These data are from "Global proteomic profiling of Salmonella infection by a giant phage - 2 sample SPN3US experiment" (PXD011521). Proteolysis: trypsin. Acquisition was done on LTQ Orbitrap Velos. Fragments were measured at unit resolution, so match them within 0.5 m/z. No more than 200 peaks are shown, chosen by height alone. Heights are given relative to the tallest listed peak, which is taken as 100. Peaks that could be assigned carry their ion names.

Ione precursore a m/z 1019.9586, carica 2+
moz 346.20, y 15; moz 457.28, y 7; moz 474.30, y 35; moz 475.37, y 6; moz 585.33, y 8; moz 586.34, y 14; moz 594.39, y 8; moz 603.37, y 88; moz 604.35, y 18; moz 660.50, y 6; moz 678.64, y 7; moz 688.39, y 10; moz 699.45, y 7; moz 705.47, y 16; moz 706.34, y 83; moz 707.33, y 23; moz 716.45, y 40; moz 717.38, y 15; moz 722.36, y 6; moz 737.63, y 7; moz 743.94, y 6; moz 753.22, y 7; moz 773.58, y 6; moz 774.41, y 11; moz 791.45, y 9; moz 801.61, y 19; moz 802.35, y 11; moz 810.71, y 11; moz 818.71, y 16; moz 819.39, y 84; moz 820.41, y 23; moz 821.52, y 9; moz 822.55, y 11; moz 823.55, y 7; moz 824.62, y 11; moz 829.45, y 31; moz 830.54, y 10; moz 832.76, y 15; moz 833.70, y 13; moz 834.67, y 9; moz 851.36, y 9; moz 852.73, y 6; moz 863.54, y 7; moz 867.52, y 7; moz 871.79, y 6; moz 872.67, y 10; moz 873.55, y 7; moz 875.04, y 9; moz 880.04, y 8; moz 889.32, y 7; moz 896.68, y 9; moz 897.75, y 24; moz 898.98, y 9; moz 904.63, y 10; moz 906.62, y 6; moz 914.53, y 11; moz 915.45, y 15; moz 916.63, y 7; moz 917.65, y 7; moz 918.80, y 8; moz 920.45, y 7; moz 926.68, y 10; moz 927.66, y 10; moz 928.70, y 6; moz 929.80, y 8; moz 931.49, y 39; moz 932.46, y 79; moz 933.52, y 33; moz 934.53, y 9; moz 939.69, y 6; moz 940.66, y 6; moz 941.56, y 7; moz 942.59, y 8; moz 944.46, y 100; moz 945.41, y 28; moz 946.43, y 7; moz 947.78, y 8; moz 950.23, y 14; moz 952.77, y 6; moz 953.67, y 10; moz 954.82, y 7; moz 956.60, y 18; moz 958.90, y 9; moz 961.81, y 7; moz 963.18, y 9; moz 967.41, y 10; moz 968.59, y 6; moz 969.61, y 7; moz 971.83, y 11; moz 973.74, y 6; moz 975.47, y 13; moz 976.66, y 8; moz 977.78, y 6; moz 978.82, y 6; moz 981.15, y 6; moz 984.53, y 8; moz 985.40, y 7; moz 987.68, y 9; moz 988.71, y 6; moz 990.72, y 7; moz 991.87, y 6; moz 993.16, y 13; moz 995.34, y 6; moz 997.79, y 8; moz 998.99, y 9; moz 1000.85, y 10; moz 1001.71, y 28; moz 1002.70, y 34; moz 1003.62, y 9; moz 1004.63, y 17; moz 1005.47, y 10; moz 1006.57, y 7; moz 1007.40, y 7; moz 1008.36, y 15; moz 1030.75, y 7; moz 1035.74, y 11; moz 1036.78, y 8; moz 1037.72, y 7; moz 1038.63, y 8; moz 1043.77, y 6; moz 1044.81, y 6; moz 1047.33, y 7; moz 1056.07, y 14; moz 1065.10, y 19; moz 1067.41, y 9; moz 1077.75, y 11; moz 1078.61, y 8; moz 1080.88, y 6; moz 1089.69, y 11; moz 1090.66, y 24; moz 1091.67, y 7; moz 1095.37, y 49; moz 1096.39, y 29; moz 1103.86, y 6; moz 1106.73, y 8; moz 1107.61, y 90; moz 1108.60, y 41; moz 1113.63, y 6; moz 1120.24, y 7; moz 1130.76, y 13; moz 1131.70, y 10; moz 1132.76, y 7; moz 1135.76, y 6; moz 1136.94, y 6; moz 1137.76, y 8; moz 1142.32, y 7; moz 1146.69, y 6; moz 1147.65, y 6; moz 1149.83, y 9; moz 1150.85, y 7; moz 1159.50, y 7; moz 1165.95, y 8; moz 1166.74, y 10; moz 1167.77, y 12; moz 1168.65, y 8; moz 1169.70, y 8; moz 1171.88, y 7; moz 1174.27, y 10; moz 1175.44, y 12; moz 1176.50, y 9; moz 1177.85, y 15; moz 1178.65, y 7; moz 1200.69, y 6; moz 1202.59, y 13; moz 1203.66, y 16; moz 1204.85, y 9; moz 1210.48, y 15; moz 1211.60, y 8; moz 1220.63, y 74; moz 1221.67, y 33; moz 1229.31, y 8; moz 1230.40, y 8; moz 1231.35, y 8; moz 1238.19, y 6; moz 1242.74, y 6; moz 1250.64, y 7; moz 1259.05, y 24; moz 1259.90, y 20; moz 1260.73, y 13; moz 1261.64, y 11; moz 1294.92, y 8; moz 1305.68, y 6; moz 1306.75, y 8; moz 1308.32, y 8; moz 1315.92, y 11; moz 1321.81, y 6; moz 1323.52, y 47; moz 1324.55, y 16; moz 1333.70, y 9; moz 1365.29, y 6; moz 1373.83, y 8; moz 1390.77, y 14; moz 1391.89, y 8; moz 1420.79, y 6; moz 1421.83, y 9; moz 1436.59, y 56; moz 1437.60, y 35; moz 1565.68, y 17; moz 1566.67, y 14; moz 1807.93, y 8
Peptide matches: no reliable match
Observed mass: 2037.903 Da